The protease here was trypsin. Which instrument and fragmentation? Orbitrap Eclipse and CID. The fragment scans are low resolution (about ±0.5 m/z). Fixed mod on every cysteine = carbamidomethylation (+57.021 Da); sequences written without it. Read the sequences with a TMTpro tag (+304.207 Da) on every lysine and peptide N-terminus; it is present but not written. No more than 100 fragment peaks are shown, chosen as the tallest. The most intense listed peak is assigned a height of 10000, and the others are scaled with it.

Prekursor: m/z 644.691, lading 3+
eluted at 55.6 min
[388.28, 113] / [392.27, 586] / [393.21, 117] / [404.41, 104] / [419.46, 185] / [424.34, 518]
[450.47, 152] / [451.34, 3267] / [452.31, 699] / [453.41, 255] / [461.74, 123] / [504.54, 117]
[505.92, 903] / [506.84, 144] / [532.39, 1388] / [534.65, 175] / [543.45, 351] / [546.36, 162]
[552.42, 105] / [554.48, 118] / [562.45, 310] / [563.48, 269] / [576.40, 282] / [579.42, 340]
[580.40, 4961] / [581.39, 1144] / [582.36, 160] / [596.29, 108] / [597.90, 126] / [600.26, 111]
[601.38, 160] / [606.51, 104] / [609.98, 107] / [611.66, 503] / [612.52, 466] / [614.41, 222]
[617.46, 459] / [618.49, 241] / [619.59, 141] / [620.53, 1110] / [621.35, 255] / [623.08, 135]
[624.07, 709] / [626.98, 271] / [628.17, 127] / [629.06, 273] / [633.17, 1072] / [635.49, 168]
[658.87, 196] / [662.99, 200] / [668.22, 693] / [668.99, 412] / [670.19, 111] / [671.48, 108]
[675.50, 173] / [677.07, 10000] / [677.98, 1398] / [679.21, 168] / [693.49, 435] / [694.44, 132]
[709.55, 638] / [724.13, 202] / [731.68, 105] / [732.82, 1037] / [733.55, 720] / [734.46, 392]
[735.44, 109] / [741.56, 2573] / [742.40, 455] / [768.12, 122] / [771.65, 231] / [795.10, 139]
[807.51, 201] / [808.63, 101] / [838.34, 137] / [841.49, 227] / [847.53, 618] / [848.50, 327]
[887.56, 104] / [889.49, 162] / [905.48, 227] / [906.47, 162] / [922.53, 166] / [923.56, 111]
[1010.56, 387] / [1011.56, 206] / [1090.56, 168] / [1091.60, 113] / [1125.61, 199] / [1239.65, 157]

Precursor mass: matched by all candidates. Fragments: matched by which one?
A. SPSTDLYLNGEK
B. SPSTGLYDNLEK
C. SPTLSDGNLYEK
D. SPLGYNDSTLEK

B, which is SPSTGLYDNLEK. b and y ions matched to peaks: 8 for A, 19 for B, 5 for C and 5 for D.

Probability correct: 0.99
Fragment assignments: y1 = 451.34 | y2 = 580.40 | y3 = 693.49 | y4 = 807.51 | y6++ = 543.45 | b1 = 392.27 | b3 = 576.40 | b6 = 847.53 | b6++ = 424.34 | b7 = 1010.56 | b7++ = 505.92 | b9++ = 620.53 | b10++ = 677.07 | b11++ = 741.56 | y2-H2O = 562.45 | y5-NH3 = 905.48 | b11-H2O++ or b11-NH3++ = 732.82 | b1 M+1 = 393.21 | y1 M+1 = 452.31 | y2 M+1 = 581.39 | y3 M+1 = 694.44 | y4 M+1 = 808.63 | b6 M+1 = 848.50 | y5-NH3 M+1 = 906.47 | b7 M+1 = 1011.56